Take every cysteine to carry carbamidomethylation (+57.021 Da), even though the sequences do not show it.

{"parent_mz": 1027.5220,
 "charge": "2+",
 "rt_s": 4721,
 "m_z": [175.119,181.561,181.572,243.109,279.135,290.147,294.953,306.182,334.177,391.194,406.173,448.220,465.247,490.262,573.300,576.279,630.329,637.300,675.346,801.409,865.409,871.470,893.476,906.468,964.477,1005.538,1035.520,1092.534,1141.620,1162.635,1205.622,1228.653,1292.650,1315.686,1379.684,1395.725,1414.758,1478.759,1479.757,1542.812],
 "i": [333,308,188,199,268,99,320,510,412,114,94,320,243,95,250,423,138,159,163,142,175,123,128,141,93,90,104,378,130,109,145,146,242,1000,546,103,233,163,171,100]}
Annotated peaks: 175.12 -> y1; 290.15 -> y2; 391.19 -> y3; 490.26 -> y4; 637.30 -> y5; 865.41 -> y7; 964.48 -> y8; 1035.52 -> y9; 1092.53 -> y10; 1205.62 -> y11; 1292.65 -> y12; 1379.68 -> y13; 1478.76 -> y14; 334.18 -> b2; 448.22 -> b3; 576.28 -> b4; 675.35 -> b5; 573.30 -> y5-CH4SO; 801.41 -> y7-CH4SO; 1141.62 -> y11-CH4SO; 1228.65 -> y12-CH4SO; 1315.69 -> y13-CH4SO; 1414.76 -> y14-CH4SO; 1542.81 -> y15-CH4SO; 306.18 -> a2; 243.11 -> int NQ; 406.17 -> int YNQ; 1479.76 -> y14 isotope
Top hit: K[Acetyl]YNQVSSLGAVLDM[Oxidation]VTDR (prob. 99%)
PTMs: acetylation on K1 and oxidation on M14 | Elemental formula: C87H144N24O31S | Share of listed intensity explained: 76% | Bond coverage: 15 of 17 | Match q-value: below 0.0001 | From protein: CDP-diacylglycerol--inositol 3-phosphatidyltransferase (PIS1, P06197) | Species: Saccharomyces cerevisiae

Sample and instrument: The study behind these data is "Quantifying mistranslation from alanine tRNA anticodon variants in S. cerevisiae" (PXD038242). Biological source: Saccharomyces cerevisiae. Sample details: material: cells; medium: medium lacking leucine and uracil. The proteins had been digested by trypsin. Instrument: Orbitrap Eclipse (fragmentation by HCD).